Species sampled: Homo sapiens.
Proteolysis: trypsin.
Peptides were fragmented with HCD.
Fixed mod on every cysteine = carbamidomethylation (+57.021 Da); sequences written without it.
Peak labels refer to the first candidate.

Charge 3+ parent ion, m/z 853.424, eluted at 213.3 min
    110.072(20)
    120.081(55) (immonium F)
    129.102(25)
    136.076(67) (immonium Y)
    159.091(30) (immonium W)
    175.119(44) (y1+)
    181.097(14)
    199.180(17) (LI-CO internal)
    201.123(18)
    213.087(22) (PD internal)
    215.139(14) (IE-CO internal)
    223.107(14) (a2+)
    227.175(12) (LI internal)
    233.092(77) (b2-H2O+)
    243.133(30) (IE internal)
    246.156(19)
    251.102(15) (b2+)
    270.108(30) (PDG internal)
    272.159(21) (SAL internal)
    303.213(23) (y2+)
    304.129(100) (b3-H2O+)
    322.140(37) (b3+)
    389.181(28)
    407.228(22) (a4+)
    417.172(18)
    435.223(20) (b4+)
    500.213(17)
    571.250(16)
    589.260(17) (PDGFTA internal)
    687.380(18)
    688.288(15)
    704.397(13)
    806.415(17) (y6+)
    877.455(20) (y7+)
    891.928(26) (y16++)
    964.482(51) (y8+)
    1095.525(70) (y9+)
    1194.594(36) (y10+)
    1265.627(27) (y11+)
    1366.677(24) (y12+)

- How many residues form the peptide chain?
  Residue count: 23.

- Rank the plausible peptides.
  YSALIEVPDGFTAVMSASTWEKR 99%